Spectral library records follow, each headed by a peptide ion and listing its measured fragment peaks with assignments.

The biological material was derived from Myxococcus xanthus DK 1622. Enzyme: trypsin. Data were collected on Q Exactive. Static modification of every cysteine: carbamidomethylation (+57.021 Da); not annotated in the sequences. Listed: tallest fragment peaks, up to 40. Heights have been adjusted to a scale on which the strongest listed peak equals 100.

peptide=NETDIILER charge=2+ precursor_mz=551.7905
peak(84.045, 4) immonium E-H2O
peak(86.097, 32) immonium L/I
peak(87.056, 11) a1
peak(88.040, 16) immonium D
peak(102.055, 14) immonium E
peak(105.066, 3)
peak(120.081, 9)
peak(157.061, 3)
peak(157.134, 5)
peak(171.076, 4)
peak(175.119, 15) y1
peak(181.060, 4)
peak(185.056, 4)
peak(185.128, 12)
peak(199.071, 13)
peak(200.139, 3)
peak(201.123, 13)
peak(216.098, 26) a2
peak(218.150, 7)
peak(219.112, 3)
peak(226.082, 12) b2-H2O
peak(235.108, 24)
peak(244.093, 17) b2
peak(263.102, 75)
peak(271.176, 4)
peak(272.159, 7)
peak(304.162, 5) y2
peak(306.159, 4)
peak(334.139, 100)
peak(350.134, 3)
peak(376.150, 4)
peak(417.246, 14) y3
peak(421.171, 5)
peak(447.225, 7)
peak(530.330, 21) y4
peak(534.257, 5)
peak(643.413, 15) y5
peak(758.440, 18) y6
peak(859.488, 32) y7
peak(998.515, 8)
Confidence: firm, 99%

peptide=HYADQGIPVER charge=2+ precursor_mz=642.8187
peak(101.071, 13) immonium Q
peak(102.055, 12) immonium E
peak(110.072, 100) immonium H
peak(120.081, 7)
peak(129.102, 9)
peak(136.076, 21) immonium Y
peak(138.066, 10)
peak(147.112, 7)
peak(173.092, 34)
peak(175.119, 42) y1
peak(186.087, 15) internal QG
peak(201.087, 70)
peak(242.149, 7)
peak(258.108, 9)
peak(272.171, 17)
peak(273.134, 57) a2
peak(275.135, 28)
peak(301.129, 62) b2
peak(354.156, 14) b3-H2O
peak(368.229, 12)
peak(385.255, 18)
peak(386.165, 9)
peak(442.277, 10)
peak(449.735, 19)
peak(483.253, 7) y4-NH3
peak(487.192, 8) b4
peak(500.283, 19) y4
peak(624.334, 13)
peak(625.325, 13)
peak(633.815, 8) parent-H2O 2+
peak(670.390, 9) y6
peak(672.368, 12)
peak(717.353, 9)
peak(798.448, 23) y7
peak(799.440, 7)
peak(898.463, 99)
peak(913.476, 13) y8
peak(984.510, 54) y9
peak(1083.538, 7)
peak(1147.576, 33) y10
Confidence: firm, 99%